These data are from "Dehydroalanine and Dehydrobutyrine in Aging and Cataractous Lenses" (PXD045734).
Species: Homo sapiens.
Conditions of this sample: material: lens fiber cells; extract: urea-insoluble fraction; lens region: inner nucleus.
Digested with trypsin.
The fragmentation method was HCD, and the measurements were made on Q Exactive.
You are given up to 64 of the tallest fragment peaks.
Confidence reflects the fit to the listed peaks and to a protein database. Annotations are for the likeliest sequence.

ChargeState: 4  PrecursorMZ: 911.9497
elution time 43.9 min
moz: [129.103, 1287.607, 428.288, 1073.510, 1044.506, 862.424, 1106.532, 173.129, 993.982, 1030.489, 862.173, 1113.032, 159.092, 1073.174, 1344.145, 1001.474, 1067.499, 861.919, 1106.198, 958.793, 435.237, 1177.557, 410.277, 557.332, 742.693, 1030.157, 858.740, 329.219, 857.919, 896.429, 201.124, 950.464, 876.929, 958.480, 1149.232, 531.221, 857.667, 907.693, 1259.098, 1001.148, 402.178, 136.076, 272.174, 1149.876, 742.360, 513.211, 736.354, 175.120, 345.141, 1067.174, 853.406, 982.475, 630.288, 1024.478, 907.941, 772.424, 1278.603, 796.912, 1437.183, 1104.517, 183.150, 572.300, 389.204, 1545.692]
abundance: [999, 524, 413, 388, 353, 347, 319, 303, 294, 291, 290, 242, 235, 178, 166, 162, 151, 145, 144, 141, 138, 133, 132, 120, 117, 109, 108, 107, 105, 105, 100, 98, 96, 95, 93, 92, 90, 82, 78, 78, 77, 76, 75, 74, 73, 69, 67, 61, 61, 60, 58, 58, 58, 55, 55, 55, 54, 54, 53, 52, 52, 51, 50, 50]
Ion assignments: {"136.076": "imm(Y)", "159.092": "imm(W)", "173.129": "a2", "175.120": "y1", "201.124": "b2", "272.174": "y2", "329.219": "b3", "345.141": "int(ESGA)", "389.204": "y6^2", "402.178": "int(SGAW)", "410.277": "b4-H2O", "428.288": "b4", "435.237": "y3", "531.221": "int(YEHT)", "557.332": "b5", "742.360": "y18^3", "742.693": "y18^3 iso1", "772.424": "b8", "796.912": "y13^2", "858.740": "y21^3", "861.919": "y29^4", "862.173": "y29^4 iso1", "862.424": "y29^4 iso2", "876.929": "y14^2", "896.429": "y22^3", "907.693": "prec-NH3^4", "907.941": "prec-NH3^4 iso1", "950.464": "y15^2", "993.982": "y16^2", "1001.148": "y25^3", "1001.474": "y25^3 iso1", "1030.157": "y26^3", "1030.489": "y26^3 iso1", "1044.506": "y17^2", "1073.174": "y27^3", "1073.510": "y27^3 iso1", "1104.517": "y18-NH3^2", "1106.198": "y28^3", "1106.532": "y28^3 iso1", "1113.032": "y18^2", "1177.557": "y19^2", "1259.098": "y20^2", "1278.603": "y21-H2O^2", "1287.607": "y21^2", "1344.145": "y22^2", "1437.183": "y23^2"}
ID: SLKVESGAWIGYEHTSFC[+57.0215]GQQFILERGEYPR - very strong, 99%
Modified residues: carbamidomethylation on C18
Molecular formula: C164H242N44O49S
Precursor error: +4.9 ppm
Explained intensity: 76%
Protein match: Beta-crystallin A3 (CRYBA1, P05813)
Taxon: Homo sapiens
Measured neutral mass: 3643.770 Da